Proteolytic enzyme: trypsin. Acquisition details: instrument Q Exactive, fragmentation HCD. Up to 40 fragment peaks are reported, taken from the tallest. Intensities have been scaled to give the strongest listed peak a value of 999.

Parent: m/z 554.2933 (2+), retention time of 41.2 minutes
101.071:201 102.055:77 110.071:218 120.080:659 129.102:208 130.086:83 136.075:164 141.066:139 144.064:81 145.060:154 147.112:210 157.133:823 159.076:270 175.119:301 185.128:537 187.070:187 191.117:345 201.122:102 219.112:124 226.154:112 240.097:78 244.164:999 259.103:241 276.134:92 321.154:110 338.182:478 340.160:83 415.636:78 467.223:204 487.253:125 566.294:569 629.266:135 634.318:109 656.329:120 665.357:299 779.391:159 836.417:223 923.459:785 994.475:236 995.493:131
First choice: LASGNVVEYR
ID confidence: 99%
Modifications: none
Chemical formula: C48H78N14O16
Mass error: +0.0 ppm
Backbone bonds with an ion: 8 of 9
Measured neutral mass: 1106.572 Da
Stretches of unproven order: L1-A2
Annotated peaks:
175.119: y1 +R
338.182: y2 +Y
467.223: y3 +E
566.294: y4 +V
665.357: y5 +V
779.391: y6 +N
836.417: y7 +G
923.459: y8 +S
185.128: b2 +LA
321.154: y2-NH3
157.133: a2
244.164: a3
141.066: internal AS-H2O
145.060: internal SG
159.076: internal AS
259.103: internal SGN
102.055: E immonium
136.075: Y immonium